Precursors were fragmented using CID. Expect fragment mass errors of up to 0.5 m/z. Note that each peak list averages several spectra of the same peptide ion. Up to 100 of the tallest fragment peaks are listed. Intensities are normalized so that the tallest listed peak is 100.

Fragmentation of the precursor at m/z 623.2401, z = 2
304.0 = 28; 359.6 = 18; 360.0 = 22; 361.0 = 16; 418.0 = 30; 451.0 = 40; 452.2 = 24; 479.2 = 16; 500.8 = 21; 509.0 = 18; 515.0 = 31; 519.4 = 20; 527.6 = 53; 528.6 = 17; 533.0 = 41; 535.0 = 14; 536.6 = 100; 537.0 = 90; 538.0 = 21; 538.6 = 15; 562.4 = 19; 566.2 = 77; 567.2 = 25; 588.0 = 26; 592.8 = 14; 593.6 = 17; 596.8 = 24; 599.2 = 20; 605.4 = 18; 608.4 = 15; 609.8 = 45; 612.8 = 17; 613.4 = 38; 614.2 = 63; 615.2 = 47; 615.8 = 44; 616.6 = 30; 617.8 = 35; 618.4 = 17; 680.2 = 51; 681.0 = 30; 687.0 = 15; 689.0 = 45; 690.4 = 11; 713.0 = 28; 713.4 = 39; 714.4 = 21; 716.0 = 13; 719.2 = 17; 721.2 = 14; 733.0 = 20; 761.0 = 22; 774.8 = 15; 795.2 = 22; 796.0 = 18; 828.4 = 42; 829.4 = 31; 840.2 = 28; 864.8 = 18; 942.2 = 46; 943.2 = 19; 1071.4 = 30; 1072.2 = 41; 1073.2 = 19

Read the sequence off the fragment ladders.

Precursor m/z = 623.2401, charge = 2+, neutral mass = 1244.466 Da.

We read the y series from the C-terminus, starting from water plus a proton (19.018):
y2 304.0: +285.0 = possibly E + R, or V + W
y3 451.0: +147.0 = F
y4 566.2: +115.2 = D
y5 713.4: +147.2 = F
y6 828.4: +115.0 = D
y8 1072.2: +243.8 = possibly D + E, or F + P, or L/I + M, or M(+15.99) + P
From: last y ion; to: whole peptide (MH+); difference: 173.3 = residues not identified by this step

b-ion series, N-terminus onward, starting at 1.007 (a proton):
b? 418.0: +417.0 = residues not identified by this step
b? 533.0: +115.0 = D
b? 680.2: +147.2 = F
b? 795.2: +115.0 = D
b? 942.2: +147.0 = F
b? 1071.4: +129.2 = E
What remains between the final b ion and the whole peptide (MH+, less water)? 156.1 = R

Reading, N- to C-terminus: <173.3><243.8>DFDFER (unresolved stretches are given as masses).

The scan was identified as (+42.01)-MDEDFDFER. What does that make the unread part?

Gap 173.3 -> (+42.01)-M (173.051)
Gap 243.8 -> DE (244.070)
Its calculated mass is 1244.466 Da, and the precursor gives 1244.466.

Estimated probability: 99%
Fragment ions:
| m/z | ion |
|---|---|
| 536.6 | y8(2+) |
| 566.2 | y4 |
| 614.2 | precursor-18(2+) |
| 680.2 | b5 |
| 942.2 | b7 |
| 828.4 | y6 |
| 1072.2 | y8 |
| 533.0 | b4 |
| 451.0 | y3 |
| 713.4 | y5 |
| 515.0 | b4-18 |
| 1071.4 | b8 |
| 418.0 | b3 |
| 304.0 | y2 |
| 567.2 | y4 13C |
| 795.2 | b6 |
| 714.4 | y5 13C |
| 1073.2 | y8 13C |
| 943.2 | b7 13C |
| 479.2 | y7(2+) |